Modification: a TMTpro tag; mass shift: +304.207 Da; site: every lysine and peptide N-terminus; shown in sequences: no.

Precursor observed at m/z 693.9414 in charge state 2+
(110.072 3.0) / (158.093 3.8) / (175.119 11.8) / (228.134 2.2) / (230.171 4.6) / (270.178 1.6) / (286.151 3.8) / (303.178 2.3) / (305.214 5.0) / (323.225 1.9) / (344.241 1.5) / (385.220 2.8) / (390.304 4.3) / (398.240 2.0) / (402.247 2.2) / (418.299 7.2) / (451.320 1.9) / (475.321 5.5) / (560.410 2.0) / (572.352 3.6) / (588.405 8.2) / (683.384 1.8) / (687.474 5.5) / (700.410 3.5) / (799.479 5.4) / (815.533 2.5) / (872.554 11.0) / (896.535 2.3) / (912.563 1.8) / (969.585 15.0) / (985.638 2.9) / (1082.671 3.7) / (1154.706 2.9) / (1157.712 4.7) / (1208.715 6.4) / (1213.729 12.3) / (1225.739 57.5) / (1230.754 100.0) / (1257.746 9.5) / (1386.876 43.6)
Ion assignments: y1-NH3 (158.093) | y1 (175.119) | int(VGA) (228.134) | y3-NH3 (286.151) | y3 (303.178) | intact tag (305.214) | y4-NH3 (385.220) | a1 (390.304) | int(GIVQ) (398.240) | y4 (402.247) | b1 (418.299) | b2 (475.321) | a3 (560.410) | y6 (572.352) | b3 (588.405) | y7-NH3 (683.384) | b4 (687.474) | y7 (700.410) | y8 (799.479) | b5 (815.533) | b6 (872.554) | y9 (912.563) | y10 (969.585) | b7 (985.638) | prec (1386.876)
Best match: LGIVQGIVGAR
Est. probability: 0.99
Elemental formula: C56[13C]7H112N16[15N]2O16
Error: +0.2 ppm
Matched intensity: 43%
Protein: Laminin subunit beta-2 (LAMB2, P55268)
Position in protein: 1238-1248
Species: Homo sapiens
Residues whose order the peaks leave open: G9-A10

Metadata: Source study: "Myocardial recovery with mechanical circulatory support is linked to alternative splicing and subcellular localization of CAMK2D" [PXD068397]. The sample originates from Homo sapiens. The protease used was trypsin. The experiment used Q Exactive HF-X as its mass spectrometer. The peak lists were processed by MaxQuant, which moves fragments of known charge to their 1+ m/z.